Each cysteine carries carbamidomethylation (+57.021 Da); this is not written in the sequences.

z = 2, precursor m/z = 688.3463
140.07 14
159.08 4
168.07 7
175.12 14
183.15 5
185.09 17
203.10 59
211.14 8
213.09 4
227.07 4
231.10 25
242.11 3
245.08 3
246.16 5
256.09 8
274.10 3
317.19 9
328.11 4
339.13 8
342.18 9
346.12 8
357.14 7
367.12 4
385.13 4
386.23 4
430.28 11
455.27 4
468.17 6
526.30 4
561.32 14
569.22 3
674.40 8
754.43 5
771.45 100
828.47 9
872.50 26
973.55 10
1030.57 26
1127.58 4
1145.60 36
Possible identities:
1) TEDGTTPLMLAAR: 0.99
Theoretical neutral mass: 1374.6813 Da
Mass error: -2.4 ppm
Cleavages seen: 11 of 12
Observed mass: 1374.678 Da
Interpreted peaks: 175.12 (y1) | 246.16 (y2) | 317.19 (y3) | 430.28 (y4) | 561.32 (y5) | 674.40 (y6) | 771.45 (y7) | 386.23 (y7++) | 872.50 (y8) | 973.55 (y9) | 1030.57 (y10) | 1145.60 (y11) | 231.10 (b2) | 346.12 (b3) | 754.43 (y7-NH3) | 1127.58 (y11-H2O) | 213.09 (b2-H2O) | 328.11 (b3-H2O) | 385.13 (b4-H2O) | 203.10 (a2) | 159.08 (internal-GT) | 183.15 (internal-PL-CO) | 211.14 (internal-PL) | 227.07 (internal-ED-H2O) | 245.08 (internal-ED) | 256.09 (internal-DGT-H2O) | 274.10 (internal-DGT) | 342.18 (internal-PLM) | 455.27 (internal-PLML) | 526.30 (internal-PLMLA)

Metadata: MS/MS fragmentation: HCD. The sample consists of synthetic peptides.